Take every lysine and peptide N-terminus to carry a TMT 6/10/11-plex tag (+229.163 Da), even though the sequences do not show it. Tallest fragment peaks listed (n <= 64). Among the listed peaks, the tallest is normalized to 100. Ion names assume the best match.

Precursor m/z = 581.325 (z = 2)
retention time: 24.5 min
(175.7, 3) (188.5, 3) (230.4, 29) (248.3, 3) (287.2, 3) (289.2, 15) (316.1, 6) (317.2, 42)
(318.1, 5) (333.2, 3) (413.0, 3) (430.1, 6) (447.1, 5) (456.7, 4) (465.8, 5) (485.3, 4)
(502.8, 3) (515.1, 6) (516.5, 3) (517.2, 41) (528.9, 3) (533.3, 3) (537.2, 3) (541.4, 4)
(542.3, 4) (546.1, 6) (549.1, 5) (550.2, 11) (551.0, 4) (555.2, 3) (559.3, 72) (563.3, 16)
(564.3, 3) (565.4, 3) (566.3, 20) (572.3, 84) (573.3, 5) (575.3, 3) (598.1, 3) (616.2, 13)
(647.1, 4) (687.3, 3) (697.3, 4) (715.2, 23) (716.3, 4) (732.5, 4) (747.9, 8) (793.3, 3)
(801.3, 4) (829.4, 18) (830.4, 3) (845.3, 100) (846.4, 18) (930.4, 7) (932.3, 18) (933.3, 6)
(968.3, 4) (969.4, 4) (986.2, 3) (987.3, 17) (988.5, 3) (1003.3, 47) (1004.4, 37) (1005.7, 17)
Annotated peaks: 289.2 -> a1 | 317.2 -> b1 | 333.2 -> y3 | 430.1 -> y4-NH3 | 447.1 -> y4 | 515.1 -> b3 | 546.1 -> y5 | 572.3 -> p-H2O++ | 598.1 -> b4-H2O | 616.2 -> b4 | 647.1 -> y6 | 687.3 -> a5 | 697.3 -> b5-H2O | 715.2 -> b5 | 716.3 -> b5 isotope | 801.3 -> a6 | 829.4 -> b6 | 830.4 -> b6 isotope | 845.3 -> y8 | 846.4 -> y8 isotope | 930.4 -> b7 | 987.3 -> b8
Putative IDs: {"SPTTVNTGR": "99%"}
Formula: C45[13C]4H85N14[15N]O17 | Monoisotopic mass: 1160.6352 Da | Explained intensity: 48% | Neutral mass: 1160.635 Da | Order taken from the database: P2-T3

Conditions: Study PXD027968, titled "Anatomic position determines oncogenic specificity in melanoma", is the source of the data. Sample species: Homo sapiens. Conditions of this sample: strain: WM3918; material: melanoma cells; genotype: CRKL overexpression; extract: anti-V5 immunoprecipitation; multiplexed groups: V5-tagged CRKL bait (6 replicates) and untagged CRKL control (5 replicates). The proteins had been digested by trypsin. MS instrument: Orbitrap Fusion Lumos | fragmentation: CID. Fragments were measured at unit resolution, so match them within 0.5 m/z.